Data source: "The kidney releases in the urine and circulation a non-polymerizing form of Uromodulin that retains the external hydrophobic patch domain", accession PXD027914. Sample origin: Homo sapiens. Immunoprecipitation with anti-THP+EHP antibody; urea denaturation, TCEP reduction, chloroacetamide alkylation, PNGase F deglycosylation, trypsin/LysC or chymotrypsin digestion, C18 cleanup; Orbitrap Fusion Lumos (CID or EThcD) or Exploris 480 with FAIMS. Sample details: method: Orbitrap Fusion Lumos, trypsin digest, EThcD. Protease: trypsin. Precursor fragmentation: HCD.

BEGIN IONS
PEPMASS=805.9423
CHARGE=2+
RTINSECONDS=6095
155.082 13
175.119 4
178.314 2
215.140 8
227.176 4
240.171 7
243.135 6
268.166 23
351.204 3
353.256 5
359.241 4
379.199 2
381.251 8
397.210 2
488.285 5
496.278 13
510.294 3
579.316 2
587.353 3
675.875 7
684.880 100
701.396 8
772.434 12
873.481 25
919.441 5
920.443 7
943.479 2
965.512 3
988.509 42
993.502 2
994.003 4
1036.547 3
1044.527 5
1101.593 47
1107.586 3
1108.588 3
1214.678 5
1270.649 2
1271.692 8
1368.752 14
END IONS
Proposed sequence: LEPGILDTANVEALR
Match probability: 99%
Modifications: none
Chemical formula: C70H119N19O24
Precursor error: +1.6 ppm
Bonds covered: 12 of 14
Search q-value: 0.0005
Protein match: Vasorin (VASN, Q6EMK4)
Residues: 184-198
Organism: Homo sapiens
Cleavage: one end was not made by the enzyme
Order not fixed by the main ion series: L1-E2, A13-L14
Peak assignments: 175.12 y1; 359.24 y3; 488.29 y4; 587.35 y5; 701.40 y6; 772.43 y7; 873.48 y8; 988.51 y9; 1101.59 y10; 1214.68 y11; 1271.69 y12; 1368.75 y13; 684.88 y13^2+; 243.14 b2; 397.21 b4; 510.29 b5; 675.88 y13-H2O^2+; 379.20 b4-H2O; 215.14 a2; 155.08 int(PG); 227.18 int(IL); 268.17 int(PGI); 381.25 int(PGIL); 496.28 int(PGILD)